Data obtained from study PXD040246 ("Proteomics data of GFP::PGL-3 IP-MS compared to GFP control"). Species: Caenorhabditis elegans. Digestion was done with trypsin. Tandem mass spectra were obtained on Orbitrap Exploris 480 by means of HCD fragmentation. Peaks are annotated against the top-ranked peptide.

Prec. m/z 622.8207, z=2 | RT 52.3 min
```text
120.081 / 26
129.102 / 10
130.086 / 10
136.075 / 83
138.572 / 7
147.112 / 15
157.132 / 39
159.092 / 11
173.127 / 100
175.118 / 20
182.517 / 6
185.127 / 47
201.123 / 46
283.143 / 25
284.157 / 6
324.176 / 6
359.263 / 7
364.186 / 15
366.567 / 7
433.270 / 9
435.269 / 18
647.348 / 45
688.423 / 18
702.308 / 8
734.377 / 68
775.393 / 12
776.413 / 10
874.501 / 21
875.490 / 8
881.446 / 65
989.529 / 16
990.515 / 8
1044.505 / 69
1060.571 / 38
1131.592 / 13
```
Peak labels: 175.118: y1 +R, 435.269: y3 +FI, 647.348: y5 +PD, 324.176: y5^2+, 734.377: y6 +S, 881.446: y7 +F, 1044.505: y8 +Y, 201.123: b2 +SI, 364.186: b3 +Y, 173.127: a2, 120.081: immonium F, 136.075: immonium Y
Interpretation: SIYFSPDFIR (confidence 99%)
Calculated mass: 1243.6237 Da | Intensity explained: 62% | Bond coverage: 6 of 9 | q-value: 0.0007 | Protein: Vacuolar protein sorting-associated protein 41 homolog (vps-41, Q19954) | Neutral mass: 1243.627 Da | Residues whose order the peaks leave open: S1-I2, P6-D7, F8-I9